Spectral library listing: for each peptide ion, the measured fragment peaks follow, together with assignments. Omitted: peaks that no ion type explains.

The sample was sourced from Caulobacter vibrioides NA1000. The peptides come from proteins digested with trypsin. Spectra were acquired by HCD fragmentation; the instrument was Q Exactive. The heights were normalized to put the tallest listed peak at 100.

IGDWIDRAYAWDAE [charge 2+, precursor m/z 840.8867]
136.076 29 Y immonium
148.060 53 y1
159.078 18 int. DA-CO
159.091 100 W immonium
187.071 21 int. DA
219.096 61 y2
286.140 23 b3
302.112 44 int. DW
373.151 47 int. AWD
444.226 24 a4
472.216 12 b4
927.469 30 b8
1062.537 29 a9
1090.533 55 b9
1133.574 12 a10
1161.568 91 b10
1209.549 23 y10
1347.642 36 b11
1462.658 25 b12
Reliability: 99%

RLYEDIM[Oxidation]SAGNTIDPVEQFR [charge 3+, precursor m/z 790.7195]
175.119 21 y1
187.143 12 int. TI-CO
215.139 5 int. TI
216.098 10 int. NT
388.207 14 y6^2
445.720 6 y7^2
503.736 14 b8-H2O^2
579.293 12 y4
675.309 13 b12-H2O^2
677.328 26 b5
684.316 16 b12^2
775.407 100 y6
890.434 62 y7
937.439 16 b7
1003.527 25 y8
1006.479 12 b8-H2O
1024.474 10 b8
1095.512 11 b9
1096.508 14 b9+i
1104.561 6 y9
1152.534 13 b10
1275.647 9 y11
Reliability: 99%

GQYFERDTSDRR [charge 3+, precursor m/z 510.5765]
112.087 13 R-NH3 immonium
120.081 15 F immonium
136.076 28 Y immonium
166.114 100 y2^2
169.061 35 b2-NH3
175.119 63 y1
186.087 62 b2
317.667 98 y5^2
331.219 12 y2
448.880 10 y10^3
499.227 25 b8^2
504.899 24 precursor-NH3^3
582.776 21 y9-NH3^2
591.285 10 y9^2
663.815 26 y10-H2O^2
664.308 47 y10-NH3^2
672.819 20 y10^2
673.320 22 y10^2+i
896.389 34 b7
1199.503 11 b10
Reliability: 99%

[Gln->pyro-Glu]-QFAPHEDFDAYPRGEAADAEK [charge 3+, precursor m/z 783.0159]
235.120 38 int. PH
258.145 30 y2-H2O
276.156 23 y2
347.192 51 y3
536.261 27 a5
564.254 43 b5
639.309 100 y12^2
673.298 83 y18^3
693.300 29 b6
770.357 27 y14^2
777.341 28 precursor-NH3^3
808.317 29 b7
827.865 38 y15^2
872.382 22 b15^2
892.391 58 y16^2
960.920 32 y17^2
1000.927 65 b18^2
1036.432 31 b19^2
1070.415 61 b9
1100.960 25 b20^2
1141.464 22 b10
Reliability: 99%